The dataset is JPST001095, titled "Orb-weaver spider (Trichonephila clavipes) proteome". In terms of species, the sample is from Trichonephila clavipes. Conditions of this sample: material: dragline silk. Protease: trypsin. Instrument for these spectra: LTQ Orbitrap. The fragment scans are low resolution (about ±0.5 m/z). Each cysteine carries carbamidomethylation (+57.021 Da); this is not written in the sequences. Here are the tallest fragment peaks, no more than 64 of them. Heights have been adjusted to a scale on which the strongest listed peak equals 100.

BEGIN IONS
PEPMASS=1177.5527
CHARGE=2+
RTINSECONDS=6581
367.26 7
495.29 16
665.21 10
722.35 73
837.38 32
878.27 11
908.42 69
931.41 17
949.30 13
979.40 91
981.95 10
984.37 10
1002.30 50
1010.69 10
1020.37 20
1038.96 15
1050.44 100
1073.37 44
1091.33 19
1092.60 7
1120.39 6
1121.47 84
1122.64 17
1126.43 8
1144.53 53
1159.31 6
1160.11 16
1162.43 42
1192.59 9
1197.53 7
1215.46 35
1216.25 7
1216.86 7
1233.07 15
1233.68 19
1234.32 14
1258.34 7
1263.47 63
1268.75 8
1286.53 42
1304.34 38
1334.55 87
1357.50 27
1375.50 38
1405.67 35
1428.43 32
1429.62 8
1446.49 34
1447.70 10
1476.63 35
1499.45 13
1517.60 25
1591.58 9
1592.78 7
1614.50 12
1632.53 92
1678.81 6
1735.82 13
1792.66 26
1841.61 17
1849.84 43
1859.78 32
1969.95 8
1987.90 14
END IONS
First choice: GGYGGLGGGSDAAAAAAAAADGGIGAYGK
How sure: very strong, 99%
Also possible: none close
Mods: none
Formula: C99H152N30O37
Monoisotopic mass: 2353.0935 Da
Error: -1.1 ppm
Share of listed intensity explained: 83%
Cleavages seen: 23 of 28
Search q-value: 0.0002
Protein: Major ampullate spidroin 3B variant 2 (MaSp3B2, A0A8X7BMF5)
Fragment assignments: 1050.44 = y12, 1632.53 = b21, 979.40 = y11, 1334.55 = y16, 1121.47 = y13, 722.35 = y8, 908.42 = y10, 1263.47 = y15, 1002.30 = b13-H2O, 1073.37 = b14-H2O, 1849.84 = y23, 1286.53 = b17-H2O, 1162.43 = b15, 1375.50 = b18, 1215.46 = b16-H2O, 1405.67 = y17, 1476.63 = y18, 1446.49 = b19, 837.38 = y9, 1859.78 = b24, 1357.50 = b18-H2O, 1792.66 = y22, 1517.60 = b20, 1020.37 = b13, 1091.33 = b14, 1122.64 = y13 iso1, 931.41 = b12-H2O, 1841.61 = b24-H2O, 495.29 = y5, 1038.96 = y26^2, 1987.90 = b26, 1735.82 = y21, 949.30 = b12, 1614.50 = b21-H2O, 878.27 = b11, 981.95 = y24^2, 1010.69 = y25^2, 665.21 = y7, 1192.59 = y14, 1591.58 = y19, 1969.95 = b26-H2O, 367.26 = y3, 1120.39 = y27^2, 1678.81 = y20